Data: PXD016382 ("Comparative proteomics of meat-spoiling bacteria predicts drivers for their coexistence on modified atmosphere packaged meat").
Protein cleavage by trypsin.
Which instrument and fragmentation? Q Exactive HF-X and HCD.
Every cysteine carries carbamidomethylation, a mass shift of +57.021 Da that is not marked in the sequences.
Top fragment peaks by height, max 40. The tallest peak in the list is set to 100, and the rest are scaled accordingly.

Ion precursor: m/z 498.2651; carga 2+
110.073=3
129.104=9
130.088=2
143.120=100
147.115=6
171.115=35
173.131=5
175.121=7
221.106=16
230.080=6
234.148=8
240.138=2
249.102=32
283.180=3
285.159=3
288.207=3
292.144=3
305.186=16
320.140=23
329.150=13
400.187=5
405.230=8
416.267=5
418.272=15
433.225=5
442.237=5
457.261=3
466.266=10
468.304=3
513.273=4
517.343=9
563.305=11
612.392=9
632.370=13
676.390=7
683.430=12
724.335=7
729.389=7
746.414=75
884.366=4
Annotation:
175.121 → y1+ +R
288.207 → y2+ +I
416.267 → y3+ +Q
563.305 → y4+ +M(+15.99)
676.390 → y5+ +I
249.102 → b2+ +(-17.03)-QH
320.140 → b3+ +A
433.225 → b4+ +I
612.392 → y5-CH4SO+
683.430 → y6-CH4SO+
221.106 → a2+
292.144 → a3+
405.230 → a4+
466.266 → precursor-CH4SO++
110.073 → immonium H
Assignment: (-17.03)-QHAIM(+15.99)QIR
Confidence in the match: confident
Molecular formula: C42H70N14O12S; Matched intensity: 30%; Cleavages seen: 6 of 7; Precursor neutral mass: 994.516 Da